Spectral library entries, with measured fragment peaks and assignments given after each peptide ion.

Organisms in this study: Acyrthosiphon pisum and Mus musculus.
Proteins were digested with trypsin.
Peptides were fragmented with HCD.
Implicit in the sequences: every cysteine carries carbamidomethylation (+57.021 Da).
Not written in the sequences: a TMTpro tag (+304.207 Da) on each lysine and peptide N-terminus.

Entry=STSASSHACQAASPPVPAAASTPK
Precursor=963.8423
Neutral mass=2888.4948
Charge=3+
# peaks
mz=110.0713 int=385 immonium H
mz=138.0550 int=999
mz=145.0497 int=76
mz=160.0428 int=114
mz=168.0656 int=281
mz=175.1192 int=111
mz=176.0200 int=79
mz=178.0533 int=780
mz=186.0762 int=176
mz=204.0868 int=520
mz=210.0255 int=389
mz=230.1703 int=96
mz=294.1812 int=96 internal PPV
mz=338.1918 int=143
mz=352.1885 int=243
mz=392.2462 int=72 b1
mz=408.7315 int=86
mz=451.3207 int=76 y1
mz=481.7467 int=137 b7²⁺
mz=517.2657 int=164 b8²⁺
mz=548.3730 int=573 y2
mz=566.3107 int=251
mz=597.2805 int=169 b9²⁺
mz=605.7938 int=97
mz=649.4212 int=93 y3
mz=661.3098 int=241 b10²⁺
mz=670.4000 int=186 y11²⁺
mz=670.9011 int=242 y11²⁺+i
mz=675.3747 int=193
mz=677.0299 int=158
mz=685.3575 int=84
mz=693.3204 int=266
mz=696.8290 int=330 b11²⁺
mz=703.3694 int=926
mz=723.9368 int=93
mz=732.3464 int=151 b12²⁺
mz=732.8481 int=153 b12²⁺+i
mz=736.4521 int=130 y4
mz=766.8575 int=195 b13-H2O²⁺
mz=767.3588 int=241 b13-H2O²⁺+i
mz=775.8636 int=100 b13²⁺
mz=788.4583 int=267
mz=794.8603 int=128
mz=807.4872 int=104 y5
mz=816.4532 int=872
mz=825.4288 int=152 b6
mz=851.4262 int=92
mz=991.4941 int=74
mz=999.5037 int=77
mz=1033.5272 int=89 b8
mz=1041.0245 int=117
mz=1046.6172 int=393 y8
mz=1092.0348 int=80
mz=1101.0442 int=891
mz=1182.5558 int=73
mz=1202.5836 int=162
mz=1265.5884 int=84
mz=1288.5800 int=118
mz=1339.7947 int=143 y11
mz=1367.6183 int=75
mz=1385.6342 int=782
mz=1533.7104 int=76
mz=1588.7134 int=193
mz=1750.7625 int=92
Chance of being right: 0.99

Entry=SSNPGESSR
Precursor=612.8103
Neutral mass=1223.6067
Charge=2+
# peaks
mz=110.0712 int=33
mz=112.0869 int=27 immonium R-NH3
mz=115.0865 int=14
mz=118.7228 int=29
mz=118.8340 int=41
mz=118.9453 int=17
mz=120.0808 int=14
mz=155.0815 int=16
mz=158.0923 int=42 y1-NH3
mz=175.1189 int=110 y1
mz=178.0533 int=55
mz=210.0253 int=97
mz=212.0210 int=16
mz=230.1701 int=42
mz=245.1243 int=23 y2-NH3
mz=262.1509 int=29 y2
mz=284.1243 int=32 internal PGE
mz=305.2144 int=14 tag ion
mz=332.1565 int=22 y3-NH3
mz=349.1831 int=103 y3
mz=356.0699 int=19
mz=357.0687 int=14
mz=358.0681 int=17
mz=371.1560 int=19 internal PGES
mz=372.2295 int=17
mz=374.2010 int=16
mz=392.2460 int=32 b1
mz=402.7289 int=107
mz=427.2771 int=26
mz=430.2097 int=17
mz=479.2784 int=18 b2
mz=541.3006 int=21
mz=554.3106 int=19
mz=565.3262 int=33 a3
mz=572.2664 int=36
mz=593.3213 int=147 b3
mz=595.3428 int=14
mz=603.8052 int=46 prec-H2O²⁺
mz=615.2720 int=64 y6-NH3
mz=632.2997 int=101 y6
mz=729.3155 int=39 y7-NH3
mz=746.3428 int=25 y7
mz=747.3956 int=36 b5
mz=833.3735 int=38 y8
mz=848.4441 int=18 a6
mz=876.4376 int=56 b6
mz=920.4040 int=23
mz=963.4680 int=15 b7
mz=977.4293 int=16
mz=995.4506 int=64
mz=1033.4635 int=18
mz=1038.4830 int=14
mz=1039.4844 int=24
mz=1046.4530 int=14
mz=1050.4802 int=57
mz=1051.4742 int=139
mz=1063.4778 int=146
mz=1066.4901 int=25
mz=1067.4893 int=117
mz=1068.4939 int=712
mz=1069.4948 int=999
mz=1091.4740 int=14
mz=1096.4883 int=51
mz=1097.4868 int=57
Chance of being right: 0.99

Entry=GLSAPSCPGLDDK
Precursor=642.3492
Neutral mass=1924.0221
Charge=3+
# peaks
mz=110.0713 int=131
mz=116.0165 int=34
mz=120.0808 int=75
mz=136.0757 int=99
mz=139.0867 int=21
mz=141.1023 int=24
mz=143.1179 int=39
mz=155.0816 int=261 internal PG
mz=157.0972 int=42 internal PS-CO
mz=167.0816 int=74 internal PS-H2O
mz=175.1190 int=39
mz=178.0533 int=42
mz=184.1082 int=59
mz=185.0922 int=59 internal PS
mz=202.1188 int=77
mz=210.0255 int=26
mz=230.1704 int=92
mz=236.1031 int=55
mz=240.1708 int=47
mz=268.1658 int=62 internal PGL
mz=299.1176 int=38
mz=305.2146 int=84 tag ion
mz=308.1931 int=33
mz=315.1124 int=50 internal CPG
mz=317.1281 int=30
mz=327.1124 int=89 internal PSC-H2O
mz=345.1230 int=33 internal PSC
mz=362.2362 int=71 b1
mz=383.1929 int=97 internal PGLD
mz=388.2882 int=68
mz=447.3253 int=43 a2
mz=451.3203 int=296 y1
mz=474.7701 int=213 y6²⁺
mz=475.3197 int=149 b2
mz=498.2202 int=45 internal PGLDD
mz=534.3572 int=30 a3
mz=544.3418 int=111 b3-H2O
mz=562.3524 int=408 b3
mz=566.3472 int=301 y2
mz=605.3946 int=149 a4
mz=615.3792 int=159 b4-H2O
mz=632.3874 int=28
mz=633.3895 int=999 b4
mz=653.3585 int=54
mz=663.3632 int=26 y3-H2O
mz=681.3741 int=506 y3
mz=730.4420 int=24 b5
mz=788.4289 int=24
mz=789.4794 int=41 a6
mz=790.4056 int=41
mz=794.4581 int=115 y4
mz=799.4638 int=140 b6-H2O
mz=816.4197 int=41
mz=817.4745 int=152 b6
mz=851.4797 int=215 y5
mz=886.4979 int=40
mz=896.4561 int=24
mz=930.5232 int=25 y6-H2O
mz=931.5001 int=30 y6-NH3
mz=948.5329 int=296 y6
mz=950.5140 int=72
mz=959.4938 int=44 b7-H2O
mz=977.5054 int=114 b7
mz=1131.5804 int=21 b9
Chance of being right: 0.99

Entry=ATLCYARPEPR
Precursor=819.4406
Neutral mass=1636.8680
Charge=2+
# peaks
mz=112.0869 int=31 immonium R-NH3
mz=175.1189 int=105 y1
mz=178.0532 int=91
mz=210.0253 int=146
mz=230.1702 int=60
mz=255.1451 int=59 y2-NH3
mz=272.1717 int=659 y2
mz=305.2143 int=31 tag ion
mz=348.2566 int=30 a1
mz=376.2515 int=89 b1
mz=477.2991 int=52 b2
mz=498.2669 int=107 y4
mz=546.6298 int=28
mz=546.9647 int=29
mz=571.3132 int=29
mz=590.3836 int=48 b3
mz=683.8590 int=34 b9²⁺
mz=684.3602 int=93
mz=741.3914 int=87
mz=741.8914 int=453
mz=750.4132 int=39 b4
mz=765.9247 int=40
mz=773.9372 int=27
mz=774.4377 int=314
mz=789.4228 int=33
mz=789.9260 int=326
mz=797.9294 int=82
mz=798.9314 int=238
mz=802.4236 int=33
mz=802.9163 int=37
mz=810.9351 int=147 prec-NH3²⁺
mz=811.4290 int=999
mz=940.4639 int=35
mz=941.4657 int=54
mz=985.5129 int=39
mz=1124.5917 int=46
mz=1140.6152 int=38 b7
mz=1141.6185 int=70
mz=1212.5969 int=66
mz=1246.6069 int=36
mz=1263.6342 int=37
mz=1326.6602 int=59
mz=1327.6600 int=195
mz=1338.7168 int=61 a9
mz=1339.7194 int=192
mz=1349.6912 int=33 b9-NH3
mz=1350.6887 int=44 b9-NH3+i
mz=1366.7107 int=128 b9
mz=1367.7135 int=502
mz=1375.7289 int=33
mz=1392.7593 int=127
mz=1409.7169 int=31
mz=1422.7260 int=56
mz=1423.7285 int=223
mz=1440.7360 int=38
mz=1441.7396 int=135
mz=1449.7100 int=61
mz=1460.7166 int=53
mz=1465.7405 int=117
mz=1466.7358 int=418
mz=1477.7430 int=61
mz=1482.7675 int=108
mz=1483.7618 int=421
mz=1495.7345 int=29
Chance of being right: 0.99

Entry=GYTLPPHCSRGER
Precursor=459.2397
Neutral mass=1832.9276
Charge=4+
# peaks
mz=110.0713 int=355 immonium H
mz=112.0869 int=58 immonium R-NH3
mz=120.0808 int=49
mz=136.0757 int=188 immonium Y
mz=160.0427 int=48
mz=166.0612 int=60
mz=173.1286 int=41
mz=175.1190 int=376 y1
mz=178.0533 int=51
mz=210.0255 int=40
mz=230.1703 int=41
mz=235.1191 int=101 internal PH
mz=249.0985 int=58
mz=301.1405 int=43 y7³⁺
mz=304.6718 int=42
mz=305.2146 int=79 tag ion
mz=319.0780 int=38
mz=333.4912 int=107 y8³⁺
mz=361.1830 int=44 y3
mz=362.2361 int=208 b1
mz=365.8422 int=120 y9³⁺
mz=382.6771 int=61 y6²⁺
mz=388.2526 int=39
mz=388.2881 int=59
mz=407.2744 int=37
mz=415.2657 int=36
mz=420.2825 int=59
mz=421.1903 int=42
mz=442.6934 int=175 y7-NH3²⁺
mz=451.2068 int=266 y7²⁺
mz=451.3201 int=57
mz=470.8065 int=54
mz=482.2837 int=80
mz=490.7282 int=66 y8-H2O²⁺
mz=491.2198 int=170 y8-NH3²⁺
mz=497.3051 int=116 a2
mz=499.7331 int=999 y8²⁺
mz=502.7547 int=55
mz=525.2994 int=432 b2
mz=539.2542 int=83 y9-H2O²⁺
mz=539.7462 int=152 y9-NH3²⁺
mz=548.2594 int=831 y9²⁺
mz=581.3524 int=89
mz=582.3210 int=84
mz=587.2896 int=43 y5-NH3
mz=598.3522 int=116 a3
mz=604.8014 int=44 y10²⁺
mz=608.3365 int=308 b3-H2O
mz=625.3437 int=42
mz=626.3470 int=699 b3
mz=669.3359 int=44
mz=704.3141 int=40
mz=711.4351 int=40 a4
mz=718.3656 int=43
mz=739.4315 int=116 b4
mz=747.3203 int=155 y6-NH3
mz=764.3475 int=48 y6
mz=824.3468 int=49
mz=841.3749 int=38
mz=842.3575 int=60
mz=884.3806 int=63 y7-NH3
mz=921.3992 int=60
mz=939.4125 int=52
mz=981.4316 int=66 y8-NH3
Chance of being right: 0.99

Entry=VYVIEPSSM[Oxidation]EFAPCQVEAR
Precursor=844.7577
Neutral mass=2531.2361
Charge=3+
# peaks
mz=110.0713 int=135
mz=120.0808 int=180 immonium F
mz=136.0757 int=80 immonium Y
mz=175.1190 int=137 y1
mz=178.0535 int=56
mz=185.0922 int=62 internal PS
mz=230.1704 int=97
mz=235.0748 int=56 internal SM[Oxidation]
mz=246.1563 int=154 y2
mz=254.1138 int=81
mz=258.0910 int=59 internal PC
mz=277.0854 int=65 internal M[Oxidation]E
mz=305.2147 int=99 tag ion
mz=364.1176 int=58 internal SM[Oxidation]E
mz=366.7146 int=71
mz=375.1991 int=67 y3
mz=376.2883 int=69 a1
mz=386.1498 int=78 internal PCQ
mz=401.1493 int=71
mz=404.2833 int=278 b1
mz=416.2489 int=104
mz=430.2106 int=87 y7²⁺
mz=451.3205 int=288
mz=467.2421 int=85
mz=474.2676 int=56 y4
mz=480.7702 int=60
mz=522.2880 int=82
mz=523.7838 int=84
mz=531.2941 int=88
mz=548.2027 int=113 internal PSSM[Oxidation]E
mz=550.3891 int=82
mz=558.2946 int=93
mz=566.3468 int=87
mz=567.3008 int=64
mz=567.3465 int=394 b2
mz=578.8311 int=63
mz=602.3260 int=72 y5
mz=607.8287 int=78
mz=619.3201 int=61
mz=638.4203 int=79 a3
mz=652.3520 int=78
mz=653.3818 int=126
mz=661.3850 int=134
mz=666.4153 int=740 b3
mz=704.4093 int=97
mz=716.8738 int=175
mz=732.4186 int=400
mz=762.3568 int=105 y6
mz=779.4993 int=494 b4
mz=813.4105 int=299
mz=831.4901 int=216
mz=842.3829 int=58 y7-NH3
mz=859.4095 int=999 y7
mz=880.5476 int=58 a5
mz=908.5422 int=819 b5
mz=926.4951 int=80
mz=930.4470 int=418 y8
mz=960.5334 int=153
mz=1043.5638 int=104
mz=1061.5812 int=122
mz=1077.5159 int=252 y9
mz=1114.5757 int=51
mz=1206.5593 int=136 y10
mz=1560.7128 int=59 y14-CH4SO
Chance of being right: 0.99